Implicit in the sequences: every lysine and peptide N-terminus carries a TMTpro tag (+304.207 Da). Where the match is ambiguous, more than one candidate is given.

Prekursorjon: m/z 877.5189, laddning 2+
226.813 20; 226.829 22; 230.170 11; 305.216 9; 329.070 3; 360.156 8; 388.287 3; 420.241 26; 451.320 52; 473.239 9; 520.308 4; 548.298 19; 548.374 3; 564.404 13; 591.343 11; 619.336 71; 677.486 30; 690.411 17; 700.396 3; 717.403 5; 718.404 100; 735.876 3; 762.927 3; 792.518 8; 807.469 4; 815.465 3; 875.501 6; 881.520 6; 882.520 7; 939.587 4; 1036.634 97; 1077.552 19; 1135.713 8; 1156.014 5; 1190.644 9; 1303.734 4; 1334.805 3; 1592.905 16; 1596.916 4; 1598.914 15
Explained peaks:
451.32  y1
564.40  y2
677.49  y3
792.52  y4
939.59  y5
1036.63  y6
1135.71  y7
1334.81  y9
420.24  b1
548.30  b2
619.34  b3
718.40  b4
815.47  b5
1077.55  b7
1190.64  b8
1303.73  b9
700.40  b4-H2O
520.31  a2
591.34  a3
690.41  a4
360.16  int PFD
473.24  int PFDL
305.22  whole tag
Plausible peptides: {"DQAVPFDLIK": "confident"}
Mods: only the fixed ones
Molecular formula: C69[13C]14H134N14[15N]4O22
Precursor mass error: -2.2 ppm
Explained intensity: 80%
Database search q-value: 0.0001
Species: Bdellovibrio bacteriovorus
Observed mass: 1753.023 Da
Residues whose order the peaks leave open: none

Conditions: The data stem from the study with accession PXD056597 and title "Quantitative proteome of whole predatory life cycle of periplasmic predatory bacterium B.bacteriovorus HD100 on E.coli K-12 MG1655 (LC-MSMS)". Material from Bdellovibrio bacteriovorus HD100 was analysed. Experimental condition: strain: HD100 and K-12 MG1655; material: cell pellet; genotype: wild type; medium: Ca/HEPES buffer. enzyme=trypsin. Instrument used: Orbitrap Fusion Lumos.